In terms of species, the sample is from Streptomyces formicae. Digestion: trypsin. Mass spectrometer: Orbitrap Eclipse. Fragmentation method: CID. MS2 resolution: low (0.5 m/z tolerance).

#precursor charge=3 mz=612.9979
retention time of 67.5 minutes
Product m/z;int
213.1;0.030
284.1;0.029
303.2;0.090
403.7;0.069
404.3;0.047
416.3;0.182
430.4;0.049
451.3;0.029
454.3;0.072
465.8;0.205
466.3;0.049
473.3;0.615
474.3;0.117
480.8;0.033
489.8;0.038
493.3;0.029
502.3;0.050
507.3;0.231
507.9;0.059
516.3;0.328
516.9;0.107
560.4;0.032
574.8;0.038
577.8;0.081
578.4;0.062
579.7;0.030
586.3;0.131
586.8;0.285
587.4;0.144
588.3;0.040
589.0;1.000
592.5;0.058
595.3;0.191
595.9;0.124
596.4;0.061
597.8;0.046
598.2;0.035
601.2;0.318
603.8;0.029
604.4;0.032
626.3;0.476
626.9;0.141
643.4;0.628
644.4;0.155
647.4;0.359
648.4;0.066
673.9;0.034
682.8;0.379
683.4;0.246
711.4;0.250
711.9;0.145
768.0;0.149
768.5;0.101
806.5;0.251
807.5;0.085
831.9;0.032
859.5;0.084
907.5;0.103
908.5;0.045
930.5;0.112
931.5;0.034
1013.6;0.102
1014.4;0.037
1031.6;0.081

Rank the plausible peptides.
(+304.21)-VAGDPDATYGLGLQR (99%)

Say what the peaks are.
303.2 y2, 403.7 y7++, 416.3 y3, 454.3 y8++, 465.8 b7++, 473.3 y4, 474.3 y4 M+1, 480.8 y9-H2O++, 489.8 y9++, 507.3 b8-H2O++, 516.3 b8++, 586.3 y5, 586.8 y11-H2O++, 589.0 b9-H2O++, 595.9 y11++, 597.8 b9++, 626.3 b10++, 643.4 y6, 644.4 y6 M+1, 647.4 b4, 648.4 b4 M+1, 682.8 b11++, 711.4 b12++, 768.0 b13++, 806.5 y7, 807.5 y7 M+1, 831.9 b14++, 859.5 b6, 907.5 y8, 908.5 y8 M+1, 930.5 b7, 931.5 b7 M+1, 1013.6 b8-H2O, 1014.4 b8-H2O M+1, 1031.6 b8

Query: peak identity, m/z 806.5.
m/z 806.5 represents y7, namely the last 7 residues (YGLGLQR), charge 1+.

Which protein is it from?
D-alanyl-D-alanine carboxypeptidase (KY5_7901, A0A291QMI9), residues 316 to 330.

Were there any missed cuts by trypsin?
There are none.

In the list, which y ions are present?
y2, y3, y4, y5, y6, y7, y8, y9 and y11.